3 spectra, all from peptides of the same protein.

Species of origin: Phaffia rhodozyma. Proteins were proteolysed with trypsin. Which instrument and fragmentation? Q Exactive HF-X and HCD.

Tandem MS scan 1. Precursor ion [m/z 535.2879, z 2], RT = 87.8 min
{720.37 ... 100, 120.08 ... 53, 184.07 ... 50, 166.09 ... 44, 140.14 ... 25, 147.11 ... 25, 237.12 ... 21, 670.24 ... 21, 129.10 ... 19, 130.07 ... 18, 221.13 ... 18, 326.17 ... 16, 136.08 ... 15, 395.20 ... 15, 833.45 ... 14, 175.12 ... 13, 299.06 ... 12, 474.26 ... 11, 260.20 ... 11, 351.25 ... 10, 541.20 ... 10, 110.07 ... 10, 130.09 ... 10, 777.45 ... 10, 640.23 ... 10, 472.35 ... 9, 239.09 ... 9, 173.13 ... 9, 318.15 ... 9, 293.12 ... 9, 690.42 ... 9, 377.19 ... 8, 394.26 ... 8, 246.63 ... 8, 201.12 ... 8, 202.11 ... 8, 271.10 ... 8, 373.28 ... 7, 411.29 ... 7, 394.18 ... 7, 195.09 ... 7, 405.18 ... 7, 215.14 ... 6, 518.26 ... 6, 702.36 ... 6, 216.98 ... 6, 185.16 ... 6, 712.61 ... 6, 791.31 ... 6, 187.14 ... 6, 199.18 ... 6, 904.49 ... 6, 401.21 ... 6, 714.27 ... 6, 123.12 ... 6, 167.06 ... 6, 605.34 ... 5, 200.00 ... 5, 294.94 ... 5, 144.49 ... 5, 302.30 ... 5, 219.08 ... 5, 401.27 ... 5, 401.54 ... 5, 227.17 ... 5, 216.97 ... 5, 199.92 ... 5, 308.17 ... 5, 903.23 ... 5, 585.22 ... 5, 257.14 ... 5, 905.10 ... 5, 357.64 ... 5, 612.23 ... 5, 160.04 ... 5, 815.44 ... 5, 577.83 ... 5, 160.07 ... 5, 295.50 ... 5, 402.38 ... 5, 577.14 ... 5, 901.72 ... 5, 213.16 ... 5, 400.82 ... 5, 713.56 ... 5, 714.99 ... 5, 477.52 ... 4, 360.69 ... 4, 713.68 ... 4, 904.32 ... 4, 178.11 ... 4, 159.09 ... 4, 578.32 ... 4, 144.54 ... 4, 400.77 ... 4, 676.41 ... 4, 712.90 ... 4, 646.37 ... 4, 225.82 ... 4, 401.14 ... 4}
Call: HGLSPLDIAF (almost certain, 99%)
Fragment assignments:
mz,ion
166.09,y1 +F
237.12,y2 +A
578.32,y5 +LDI
195.09,b2 +HG
308.17,b3 +L
395.20,b4 +S
246.63,b5^2+ +P
605.34,b6 +L
720.37,b7 +D
360.69,b7^2+
833.45,b8 +I
904.49,b9 +A
377.19,b4-H2O
702.36,b7-H2O
815.44,b8-H2O
326.17,int(PLD)
110.07,Imm-H
120.08,Imm-F

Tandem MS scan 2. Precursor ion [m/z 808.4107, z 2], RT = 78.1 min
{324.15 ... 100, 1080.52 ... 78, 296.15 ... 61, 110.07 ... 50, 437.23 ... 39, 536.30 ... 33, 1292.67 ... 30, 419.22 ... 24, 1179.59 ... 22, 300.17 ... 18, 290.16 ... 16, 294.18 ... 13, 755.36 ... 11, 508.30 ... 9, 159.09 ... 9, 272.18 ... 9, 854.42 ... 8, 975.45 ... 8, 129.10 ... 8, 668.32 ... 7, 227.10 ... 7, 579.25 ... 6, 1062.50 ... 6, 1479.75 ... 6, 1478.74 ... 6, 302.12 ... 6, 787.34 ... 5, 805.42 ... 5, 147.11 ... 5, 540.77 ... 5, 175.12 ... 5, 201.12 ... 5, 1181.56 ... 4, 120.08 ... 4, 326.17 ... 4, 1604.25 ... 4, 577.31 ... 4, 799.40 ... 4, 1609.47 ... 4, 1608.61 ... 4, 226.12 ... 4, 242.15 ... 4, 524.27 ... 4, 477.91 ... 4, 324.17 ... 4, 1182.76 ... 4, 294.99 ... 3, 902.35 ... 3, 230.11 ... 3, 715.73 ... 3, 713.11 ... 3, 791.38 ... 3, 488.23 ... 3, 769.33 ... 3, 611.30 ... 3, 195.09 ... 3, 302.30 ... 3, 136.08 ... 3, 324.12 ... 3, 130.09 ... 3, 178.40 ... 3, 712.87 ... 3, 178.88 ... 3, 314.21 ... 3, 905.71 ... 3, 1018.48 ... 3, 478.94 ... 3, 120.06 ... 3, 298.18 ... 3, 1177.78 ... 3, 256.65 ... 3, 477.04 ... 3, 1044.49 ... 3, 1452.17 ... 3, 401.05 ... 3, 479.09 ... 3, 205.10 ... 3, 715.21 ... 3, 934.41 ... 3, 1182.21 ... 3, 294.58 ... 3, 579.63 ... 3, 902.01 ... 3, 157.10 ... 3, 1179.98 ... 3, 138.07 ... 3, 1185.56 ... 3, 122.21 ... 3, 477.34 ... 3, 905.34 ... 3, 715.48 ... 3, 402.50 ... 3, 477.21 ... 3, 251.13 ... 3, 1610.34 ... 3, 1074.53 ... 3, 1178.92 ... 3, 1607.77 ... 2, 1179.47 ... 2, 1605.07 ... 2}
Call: HWIVPEVSGSTEFK (almost certain, 99%)
Fragment assignments:
mz,ion
147.11,y1 +K
294.18,y2 +F
524.27,y4 +TE
611.30,y5 +S
668.32,y6 +G
755.36,y7 +S
854.42,y8 +V
1080.52,y10 +PE
540.77,y10^2+
1179.59,y11 +V
1292.67,y12 +I
1478.74,y13 +W
324.15,b2 +HW
437.23,b3 +I
536.30,b4 +V
129.10,y1-H2O
130.09,y1-NH3
1062.50,y10-H2O
419.22,b3-H2O
1074.53,b10-H2O
296.15,a2
508.30,a4
799.40,precursor-H2O^2+
227.10,int(PE)
272.18,int(WI-CO)
300.17,int(WI)
326.17,int(VPE)
110.07,Imm-H
120.08,Imm-F
159.09,Imm-W
1479.75,y13 13C

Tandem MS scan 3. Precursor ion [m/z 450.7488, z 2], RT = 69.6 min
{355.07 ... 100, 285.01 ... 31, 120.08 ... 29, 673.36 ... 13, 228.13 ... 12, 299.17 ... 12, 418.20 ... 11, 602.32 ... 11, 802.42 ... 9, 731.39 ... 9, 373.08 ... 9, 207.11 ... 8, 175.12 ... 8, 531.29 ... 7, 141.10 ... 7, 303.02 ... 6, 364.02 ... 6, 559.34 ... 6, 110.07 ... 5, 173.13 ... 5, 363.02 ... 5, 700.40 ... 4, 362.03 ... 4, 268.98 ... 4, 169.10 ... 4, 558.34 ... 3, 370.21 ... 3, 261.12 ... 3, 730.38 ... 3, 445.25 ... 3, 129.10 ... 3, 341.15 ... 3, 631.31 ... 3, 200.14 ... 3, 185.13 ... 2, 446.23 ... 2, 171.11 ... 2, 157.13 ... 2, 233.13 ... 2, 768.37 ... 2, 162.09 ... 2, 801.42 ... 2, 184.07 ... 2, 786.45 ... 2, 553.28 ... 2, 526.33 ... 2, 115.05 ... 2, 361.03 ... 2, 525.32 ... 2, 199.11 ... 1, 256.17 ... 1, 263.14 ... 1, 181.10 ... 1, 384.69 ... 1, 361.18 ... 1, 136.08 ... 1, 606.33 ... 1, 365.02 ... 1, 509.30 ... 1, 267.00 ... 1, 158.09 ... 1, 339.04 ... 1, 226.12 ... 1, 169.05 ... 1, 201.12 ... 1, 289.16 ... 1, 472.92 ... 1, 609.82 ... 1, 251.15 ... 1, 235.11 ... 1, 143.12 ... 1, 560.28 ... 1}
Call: [Carbamyl]-AIAALGADR (highly likely, 85%)
Fragment assignments:
mz,ion
175.12,y1 +R
361.18,y3 +AD
418.20,y4 +G
531.29,y5 +L
602.32,y6 +A
673.36,y7 +A
786.45,y8 +I
115.05,b1 +[Carbamyl]-A
228.13,b2 +I
299.17,b3 +A
370.21,b4 +A
158.09,y1-NH3
200.14,a2
256.17,int(IAA)

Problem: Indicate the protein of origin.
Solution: 5-methyltetrahydropteroyltriglutamate--homocysteine S-methyltransferase (A0A0F7SQW7).

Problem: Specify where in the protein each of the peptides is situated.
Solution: HGLSPLDIAF (86-95), HWIVPEVSGSTEFK (124-137), AIAALGADR (318-326).

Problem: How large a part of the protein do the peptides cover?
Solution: In residues: 33 of 772, or 4%.